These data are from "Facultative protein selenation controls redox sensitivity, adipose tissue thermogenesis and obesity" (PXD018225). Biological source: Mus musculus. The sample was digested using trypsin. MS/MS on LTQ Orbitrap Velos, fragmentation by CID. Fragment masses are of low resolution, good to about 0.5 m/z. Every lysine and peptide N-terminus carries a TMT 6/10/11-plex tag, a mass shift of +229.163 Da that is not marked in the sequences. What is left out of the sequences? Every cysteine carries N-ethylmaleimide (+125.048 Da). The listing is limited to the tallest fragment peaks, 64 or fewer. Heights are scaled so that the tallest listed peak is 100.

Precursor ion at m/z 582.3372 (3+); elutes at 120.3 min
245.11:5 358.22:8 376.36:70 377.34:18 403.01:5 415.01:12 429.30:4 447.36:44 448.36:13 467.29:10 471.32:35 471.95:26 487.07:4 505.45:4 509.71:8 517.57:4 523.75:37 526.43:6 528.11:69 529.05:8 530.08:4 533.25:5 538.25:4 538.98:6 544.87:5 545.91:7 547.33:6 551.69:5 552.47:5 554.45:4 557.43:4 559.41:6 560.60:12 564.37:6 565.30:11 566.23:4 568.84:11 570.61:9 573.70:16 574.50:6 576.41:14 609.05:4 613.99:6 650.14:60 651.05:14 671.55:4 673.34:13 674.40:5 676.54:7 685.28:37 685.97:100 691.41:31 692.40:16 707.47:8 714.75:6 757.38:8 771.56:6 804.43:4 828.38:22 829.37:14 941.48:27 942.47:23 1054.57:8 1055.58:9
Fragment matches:
mz,ion
376.36,y_1 +K
447.36,y_2 +A
576.41,y_3 +E
691.41,y_4 +D
804.43,y_5 +L
403.01,y_5(2+)
757.38,b_4
828.38,b_5 +A
415.01,b_5(2+)
941.48,b_6 +L
471.32,b_6(2+)
1054.57,b_7 +L
528.11,b_7(2+)
650.14,b_9(2+) +DE
685.28,b_10(2+) +A
429.30,y_2-H2O
559.41,y_3-NH3
673.34,y_4-H2O
676.54,b_10-H2O(2+)
377.34,y_1 M+1
448.36,y_2 M+1
692.40,y_4 M+1
829.37,b_5 M+1
Top candidate: CSVLALLDEAK
Conf.: 0.99
Modifications: only the fixed ones; Theoretical neutral mass: 1743.9847 Da; Share of listed intensity explained: 55%; Bonds covered: 7 of 10; Observed mass: 1743.990 Da; Order not shown by the fragments: C1-L4